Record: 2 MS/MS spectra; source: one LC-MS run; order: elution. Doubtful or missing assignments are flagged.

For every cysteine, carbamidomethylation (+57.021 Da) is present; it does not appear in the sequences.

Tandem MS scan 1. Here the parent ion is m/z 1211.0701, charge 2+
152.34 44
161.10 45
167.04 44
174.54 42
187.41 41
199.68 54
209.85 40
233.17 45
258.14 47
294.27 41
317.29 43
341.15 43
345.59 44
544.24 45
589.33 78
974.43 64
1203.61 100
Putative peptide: ASEQETAKEEDGSVELESQVQK
Probability: 0.60
Identified fragments:
mz,ion
589.33,y5
1203.61,y11
974.43,b9
258.14,y2-NH3

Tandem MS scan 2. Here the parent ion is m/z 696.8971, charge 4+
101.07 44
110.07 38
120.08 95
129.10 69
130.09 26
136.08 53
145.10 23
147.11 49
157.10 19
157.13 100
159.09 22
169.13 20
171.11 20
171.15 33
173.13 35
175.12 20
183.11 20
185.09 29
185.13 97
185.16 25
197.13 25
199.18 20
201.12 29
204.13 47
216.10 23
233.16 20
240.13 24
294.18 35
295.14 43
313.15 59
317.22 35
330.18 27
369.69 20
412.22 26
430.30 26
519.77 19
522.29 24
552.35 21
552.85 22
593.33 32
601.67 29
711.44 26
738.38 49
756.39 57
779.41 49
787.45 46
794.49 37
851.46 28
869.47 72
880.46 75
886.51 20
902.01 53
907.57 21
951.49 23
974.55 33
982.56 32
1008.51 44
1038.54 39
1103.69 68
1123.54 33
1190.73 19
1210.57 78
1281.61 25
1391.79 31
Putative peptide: ADKGPVTSILPSQVNSSPVINHLLLGK
Probability: 0.90
Identified fragments:
mz,ion
147.11,y1
204.13,y2
317.22,y3
430.30,y4
794.49,y7
907.57,y8
1103.69,y10
552.35,y10 2+
1190.73,y11
1391.79,y13
902.01,y17 2+
601.67,y17 3+
756.39,b8
869.47,b9
982.56,b10
129.10,y1-H2O
130.09,y1-NH3
738.38,b8-H2O
369.69,b8-H2O 2+
851.46,b9-H2O
295.14,PSQ-H2O internal
313.15,PSQ internal
412.22,PSQV internal
101.07,imm(Q)
110.07,imm(H)
552.85,y10 2+ 13C

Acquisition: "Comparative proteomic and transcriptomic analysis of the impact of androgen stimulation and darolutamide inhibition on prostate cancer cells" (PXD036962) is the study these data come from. Sample source (organism): Homo sapiens. Sample details: strain: VCaP; material: prostate cancer cell line. Protease used: trypsin. Measured on Q Exactive Plus (HCD).